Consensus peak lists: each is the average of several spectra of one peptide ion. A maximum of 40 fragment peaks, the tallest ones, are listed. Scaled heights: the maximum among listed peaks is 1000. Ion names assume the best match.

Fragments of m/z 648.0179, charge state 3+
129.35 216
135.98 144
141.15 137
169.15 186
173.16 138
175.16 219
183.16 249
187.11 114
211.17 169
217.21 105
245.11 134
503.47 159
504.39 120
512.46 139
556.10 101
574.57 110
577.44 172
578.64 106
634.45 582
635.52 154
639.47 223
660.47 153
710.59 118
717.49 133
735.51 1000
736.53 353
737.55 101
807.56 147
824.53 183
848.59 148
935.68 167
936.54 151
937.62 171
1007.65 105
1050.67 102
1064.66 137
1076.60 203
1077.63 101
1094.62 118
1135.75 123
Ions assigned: 175.16 [y1], 577.44 [y5], 634.45 [y6], 735.51 [y7], 848.59 [y8], 935.68 [y9], 1064.66 [y10], 1135.75 [y11], 710.59 [y13 2+], 169.15 [b2], 660.47 [b6], 807.56 [b7], 1007.65 [b9], 1094.62 [b10], 717.49 [y7-H2O], 1076.60 [b10-H2O], 141.15 [a2], 635.52 [y6 isotope], 736.53 [y7 isotope], 1077.63 [b10-H2O isotope]
Sequence: APIIQHFAESITGSTTIR (0.99)
Modified residues: none | Molecular formula: C86H140N24O27

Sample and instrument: The sample was sourced from Zea mays. Ions fragmented via HCD. Fragment masses are of low resolution, good to about 0.5 m/z.